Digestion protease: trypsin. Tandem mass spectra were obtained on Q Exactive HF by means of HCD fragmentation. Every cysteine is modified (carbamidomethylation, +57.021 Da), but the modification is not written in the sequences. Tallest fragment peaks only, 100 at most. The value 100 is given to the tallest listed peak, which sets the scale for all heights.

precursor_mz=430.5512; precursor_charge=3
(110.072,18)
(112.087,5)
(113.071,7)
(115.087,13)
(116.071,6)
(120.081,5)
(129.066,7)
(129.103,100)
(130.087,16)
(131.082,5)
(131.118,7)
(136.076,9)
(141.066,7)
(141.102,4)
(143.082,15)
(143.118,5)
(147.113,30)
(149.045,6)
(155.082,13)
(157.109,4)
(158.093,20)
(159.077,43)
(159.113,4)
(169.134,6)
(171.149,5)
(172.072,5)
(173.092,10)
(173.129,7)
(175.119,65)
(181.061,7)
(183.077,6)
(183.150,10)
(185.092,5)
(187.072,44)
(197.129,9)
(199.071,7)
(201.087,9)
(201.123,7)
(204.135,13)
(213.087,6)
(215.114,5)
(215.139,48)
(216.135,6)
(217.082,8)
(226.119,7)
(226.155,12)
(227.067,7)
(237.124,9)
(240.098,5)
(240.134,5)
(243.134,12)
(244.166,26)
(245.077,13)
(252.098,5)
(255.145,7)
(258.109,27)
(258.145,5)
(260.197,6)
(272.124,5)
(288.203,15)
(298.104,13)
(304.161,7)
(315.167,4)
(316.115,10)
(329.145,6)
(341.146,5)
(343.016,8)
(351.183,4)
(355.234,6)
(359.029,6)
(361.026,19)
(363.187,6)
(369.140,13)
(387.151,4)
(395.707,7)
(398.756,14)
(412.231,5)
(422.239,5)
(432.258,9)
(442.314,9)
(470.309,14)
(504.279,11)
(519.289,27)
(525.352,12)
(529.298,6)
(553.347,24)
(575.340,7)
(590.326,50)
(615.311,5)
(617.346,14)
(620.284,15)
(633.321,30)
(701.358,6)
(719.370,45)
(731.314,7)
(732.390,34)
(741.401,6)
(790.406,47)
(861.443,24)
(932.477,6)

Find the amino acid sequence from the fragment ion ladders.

For precursor m/z 430.5512 and charge 3+: neutral mass 1288.632 Da.

y series | from C-terminus | start H2O + H+ (19.018):
y1 175.119: +156.101 = R
y2 304.161: +129.042 = E
y3 432.258: +128.097 = K
y4 519.289: +87.031 = S
y5 590.326: +71.037 = A
y6 719.370: +129.044 = E
y7 790.406: +71.036 = A
y8 861.443: +71.037 = A
y9 932.477: +71.034 = A
Delta mass, final y ion to intact peptide (MH+): 357.16 = a gap, left open

So far the sequence reads {357.16}AAAEASKER, with masses in place of the unread parts.

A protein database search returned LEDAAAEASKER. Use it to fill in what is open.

- LED: calculated 357.154, observed 357.16
Peptide mass: 1288.626 Da (calculated).

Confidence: 99%
Peak labels:
- y1 +R, 175.119
- y2 +E, 304.161
- y3 +K, 432.258
- y4 +S, 519.289
- y5 +A, 590.326
- y6 +E, 719.370
- y7 +A, 790.406
- y7^2, 395.707
- y8 +A, 861.443
- y9 +A, 932.477
- b2 +LE, 243.134
- y1-18, 157.109
- y1-17, 158.093
- y6-18, 701.358
- y6-18^2, 351.183
- a2, 215.139
- internal DAA, 258.109
- internal AAE, 272.124
- internal EDA-18, 298.104
- internal EDA, 316.115
- internal DAAA, 329.145
- internal EDAA, 387.151
- immonium R-17, 112.087